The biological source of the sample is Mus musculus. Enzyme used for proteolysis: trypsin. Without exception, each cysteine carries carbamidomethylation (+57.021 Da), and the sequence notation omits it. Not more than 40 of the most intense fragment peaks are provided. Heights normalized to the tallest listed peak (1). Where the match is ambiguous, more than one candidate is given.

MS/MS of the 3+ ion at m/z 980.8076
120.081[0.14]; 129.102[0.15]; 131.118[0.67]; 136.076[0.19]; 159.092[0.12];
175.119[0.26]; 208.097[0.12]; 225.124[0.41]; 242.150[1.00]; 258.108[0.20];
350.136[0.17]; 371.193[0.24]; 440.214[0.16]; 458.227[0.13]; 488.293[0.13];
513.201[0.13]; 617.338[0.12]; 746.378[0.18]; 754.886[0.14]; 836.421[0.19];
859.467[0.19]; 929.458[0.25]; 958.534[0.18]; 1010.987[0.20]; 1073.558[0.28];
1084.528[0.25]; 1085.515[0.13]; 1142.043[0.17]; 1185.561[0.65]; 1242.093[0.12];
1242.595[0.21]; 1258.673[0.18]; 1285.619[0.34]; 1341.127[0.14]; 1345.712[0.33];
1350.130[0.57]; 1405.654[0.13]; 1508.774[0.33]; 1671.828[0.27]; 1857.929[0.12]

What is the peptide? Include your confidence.
LQESISDFYWYYSGKDVIEEQGKR, 0.99

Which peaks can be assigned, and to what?
120.081  Imm-F
136.076  Imm-Y
159.092  Imm-W
175.119  y1
225.124  b2-NH3
242.150  b2
258.108  internal-QE
350.136  internal-SDF
371.193  b3
440.214  b4-H2O
458.227  b4
488.293  y4
513.201  internal-SDFY
617.338  y5
746.378  y6
754.886  y13++
836.421  y14++
859.467  y7
929.458  y15++
958.534  y8
1010.987  y16++
1073.558  y9
1084.528  y17++
1142.043  y18++
1185.561  y19++
1242.093  y20++
1242.595  y20++ isotope
1258.673  y11
1285.619  y21++
1341.127  y22-H2O++
1345.712  y12
1350.130  y22++
1405.654  y23-NH3++
1508.774  y13
1671.828  y14
1857.929  y15

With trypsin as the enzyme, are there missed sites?
Total missed: 2 (after K15 and K23).